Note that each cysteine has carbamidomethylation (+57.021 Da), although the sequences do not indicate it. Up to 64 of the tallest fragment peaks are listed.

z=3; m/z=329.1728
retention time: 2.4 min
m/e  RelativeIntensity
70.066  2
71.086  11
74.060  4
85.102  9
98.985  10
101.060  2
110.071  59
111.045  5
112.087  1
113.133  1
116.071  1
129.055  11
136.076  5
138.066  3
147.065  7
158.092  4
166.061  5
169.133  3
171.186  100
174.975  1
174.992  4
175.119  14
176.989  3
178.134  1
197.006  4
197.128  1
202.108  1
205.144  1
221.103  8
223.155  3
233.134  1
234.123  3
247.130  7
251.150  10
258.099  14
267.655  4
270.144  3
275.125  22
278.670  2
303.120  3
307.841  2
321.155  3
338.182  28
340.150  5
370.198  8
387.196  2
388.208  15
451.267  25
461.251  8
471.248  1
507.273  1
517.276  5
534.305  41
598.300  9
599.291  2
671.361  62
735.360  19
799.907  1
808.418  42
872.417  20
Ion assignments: 671.361 y5-CH4SO, 110.071 imm. H, 808.418 y6-CH4SO, 534.305 y4-CH4SO, 338.182 y2, 451.267 y3, 872.417 y6, 735.360 y5, 388.208 b3, 175.119 y1, 251.150 b2, 598.300 y4, 370.198 b3-H2O, 136.076 imm. Y, 158.092 y1-NH3, 321.155 y2-NH3, 223.155 a2, 307.841 prec-CH4SO^3+, 112.087 imm. R-NH3, 471.248 b4-CH4SO
Putative peptide: LHHM[+15.9949]LYR (confidence 99%)
Modifications: oxidation on M4; Calculated mass: 984.4964 Da; Precursor error: +0.2 ppm; Share of listed intensity explained: 57%; Backbone bonds with an ion: 6 of 6; Source protein: alpha-glucosidase (SMACR_08406, A0A8S8ZKS2); Position in protein: 1312-1318; Observed mass: 984.497 Da; Residues whose order the peaks leave open: none

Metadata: The biological source of the sample is Sordaria macrospora. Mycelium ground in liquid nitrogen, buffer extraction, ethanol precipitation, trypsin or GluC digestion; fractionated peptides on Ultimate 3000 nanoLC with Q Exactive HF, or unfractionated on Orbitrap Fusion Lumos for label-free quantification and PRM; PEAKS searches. Experimental condition: strain: R19027 (wild type); genotype: wild type; genome: PRJNA391581; material: mycelium; time: 7 days; medium: BMM liquid medium; method: trypsin digestion, pH 8. The protein sample was treated with trypsin for digestion.